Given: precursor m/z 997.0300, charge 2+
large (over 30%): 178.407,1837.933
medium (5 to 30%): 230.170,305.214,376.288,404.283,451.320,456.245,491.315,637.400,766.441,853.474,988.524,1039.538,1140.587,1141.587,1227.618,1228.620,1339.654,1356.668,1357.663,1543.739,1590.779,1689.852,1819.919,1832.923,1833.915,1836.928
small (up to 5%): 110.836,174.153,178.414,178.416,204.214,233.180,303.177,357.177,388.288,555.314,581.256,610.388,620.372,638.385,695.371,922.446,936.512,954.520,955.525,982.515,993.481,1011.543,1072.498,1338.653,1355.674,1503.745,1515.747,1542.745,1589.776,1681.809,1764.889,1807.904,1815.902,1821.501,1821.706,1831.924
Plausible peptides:
1. [TMTpro]-VSFQSTGESEWK[TMTpro] (99%)
Formula: C77[13C]14H139N17[15N]4O28; Calculated monoisotopic mass: 1992.0450 Da; Explained intensity: 42%; From protein: Complement component 1 Q subcomponent-binding protein, mitochondrial (C1QBP, Q07021); Residues: 209-220; Precursor neutral mass: 1992.045 Da; Specificity: one end was not made by the enzyme
Matched peaks: 451.320 = y1 | 637.400 = y2 | 982.515 = y5 | 1039.538 = y6 | 1355.674 = y9 | 1589.776 = y11 | 404.283 = b1 | 491.315 = b2 | 638.385 = b3 | 766.441 = b4 | 853.474 = b5 | 954.520 = b6 | 1011.543 = b7 | 1140.587 = b8 | 1227.618 = b9 | 1356.668 = b10 | 1542.745 = b11 | 620.372 = b3-H2O | 936.512 = b6-H2O | 1338.653 = b10-H2O | 376.288 = a1 | 610.388 = a3 | 988.524 = precursor-NH3++ | 305.214 = intact tag | 955.525 = b6 M+1 | 1141.587 = b8 M+1 | 1339.654 = b10-H2O M+1 | 1357.663 = b10 M+1 | 1543.739 = b11 M+1

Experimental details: Biological source: Homo sapiens. Recorded for this sample: strain: HCT116; material: cell lysate; extract: soluble fraction after 48-58 °C heat gradient; multiplexed treatments: water control, O-acetyl-ADP-ribose, ADP-ribose, nicotinamide, NAD, AMP (1 mM each). The digestion used trypsin. Instrument: Orbitrap Fusion Lumos (fragmentation by HCD).